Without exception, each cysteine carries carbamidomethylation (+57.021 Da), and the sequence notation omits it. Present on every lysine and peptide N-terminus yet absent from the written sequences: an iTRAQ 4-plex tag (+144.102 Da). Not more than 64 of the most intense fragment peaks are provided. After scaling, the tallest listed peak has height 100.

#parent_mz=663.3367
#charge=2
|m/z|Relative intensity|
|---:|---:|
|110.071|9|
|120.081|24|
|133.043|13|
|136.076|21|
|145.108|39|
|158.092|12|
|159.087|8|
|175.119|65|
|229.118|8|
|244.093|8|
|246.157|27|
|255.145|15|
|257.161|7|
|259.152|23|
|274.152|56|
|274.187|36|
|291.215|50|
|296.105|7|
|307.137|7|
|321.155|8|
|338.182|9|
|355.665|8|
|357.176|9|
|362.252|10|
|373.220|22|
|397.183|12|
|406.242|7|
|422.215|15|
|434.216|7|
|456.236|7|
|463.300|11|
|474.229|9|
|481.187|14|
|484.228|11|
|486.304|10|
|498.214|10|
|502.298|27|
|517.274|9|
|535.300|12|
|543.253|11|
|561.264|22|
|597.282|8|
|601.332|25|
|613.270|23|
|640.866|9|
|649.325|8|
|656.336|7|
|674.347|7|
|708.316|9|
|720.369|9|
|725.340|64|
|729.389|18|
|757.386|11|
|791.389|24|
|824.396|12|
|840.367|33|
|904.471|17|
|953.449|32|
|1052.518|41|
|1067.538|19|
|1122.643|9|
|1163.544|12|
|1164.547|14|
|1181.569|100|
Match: EVLDQVCYR (99%)
Chemical formula: C54[13C]3H92N15[15N]O18S
Precursor error: +1.6 ppm
Share of listed intensity explained: 46%
Backbone bonds with an ion: 8 of 8
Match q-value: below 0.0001
Species: Mus musculus
Observed mass: 1324.659 Da
Residues whose order the peaks leave open: none
Labelled peaks: {"175.119": "y1 +R", "338.182": "y2 +Y", "498.214": "y3 +C", "597.282": "y4 +V", "725.340": "y5 +Q", "840.367": "y6 +D", "953.449": "y7 +L", "1052.518": "y8 +V", "274.152": "b1 +E", "373.220": "b2 +V", "486.304": "b3 +L", "601.332": "b4 +D", "729.389": "b5 +Q", "158.092": "y1-NH3", "321.155": "y2-NH3", "481.187": "y3-NH3", "708.316": "y5-NH3", "246.157": "a1", "229.118": "internal LD", "244.093": "internal DQ", "357.176": "internal LDQ", "133.043": "Imm-C(cam)", "136.076": "Imm-Y", "145.108": "whole tag"}

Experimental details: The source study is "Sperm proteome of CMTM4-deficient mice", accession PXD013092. Organism(s): Mus musculus. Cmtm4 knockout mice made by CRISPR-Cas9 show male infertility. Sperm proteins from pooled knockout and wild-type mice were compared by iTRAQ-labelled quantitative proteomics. Experimental condition: material: sperm; itraq mix: Cmtm4 knockout and wild type. Enzymatic digestion was performed using trypsin. The instrument used was Q Exactive.